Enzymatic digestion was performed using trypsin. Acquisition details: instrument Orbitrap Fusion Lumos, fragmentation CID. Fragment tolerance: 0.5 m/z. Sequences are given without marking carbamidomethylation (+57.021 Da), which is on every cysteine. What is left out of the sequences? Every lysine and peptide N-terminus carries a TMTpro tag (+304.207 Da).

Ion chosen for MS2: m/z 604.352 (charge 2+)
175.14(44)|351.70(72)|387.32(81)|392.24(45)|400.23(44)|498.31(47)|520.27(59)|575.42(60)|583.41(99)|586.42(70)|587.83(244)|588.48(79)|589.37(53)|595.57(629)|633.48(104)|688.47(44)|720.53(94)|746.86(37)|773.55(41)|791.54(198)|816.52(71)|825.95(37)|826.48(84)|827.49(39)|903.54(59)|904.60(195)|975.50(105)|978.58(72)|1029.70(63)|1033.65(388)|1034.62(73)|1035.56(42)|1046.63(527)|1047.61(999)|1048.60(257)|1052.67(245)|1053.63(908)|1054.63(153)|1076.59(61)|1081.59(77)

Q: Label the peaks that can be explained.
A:
| m/z | ion |
|---|---|
| 175.14 | y_1 +R |
| 575.42 | y_5 |
| 688.47 | y_6 +L |
| 816.52 | y_7 +Q |
| 392.24 | b_1 +S |
| 520.27 | b_2 +Q |
| 633.48 | b_3 +L |
| 720.53 | b_4 +S |
| 791.54 | b_5 +A |
| 904.60 | b_6 +L |
| 1033.65 | b_7 +E |
| 773.55 | b_5-18 |
| 595.57 | p-18^2 |
| 1034.62 | b_7 M+1 |

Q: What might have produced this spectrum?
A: SQLSALER
Estimated confidence: very high

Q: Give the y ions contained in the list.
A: y1, y5, y6 and y7.

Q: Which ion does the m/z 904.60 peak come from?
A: You are looking at b_6 at m/z 904.60, which corresponds to the first 6 residues (SQLSAL), charge 1+.

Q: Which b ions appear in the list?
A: b1, b2, b3, b4, b5, b6 and b7.

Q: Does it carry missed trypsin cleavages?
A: There are none.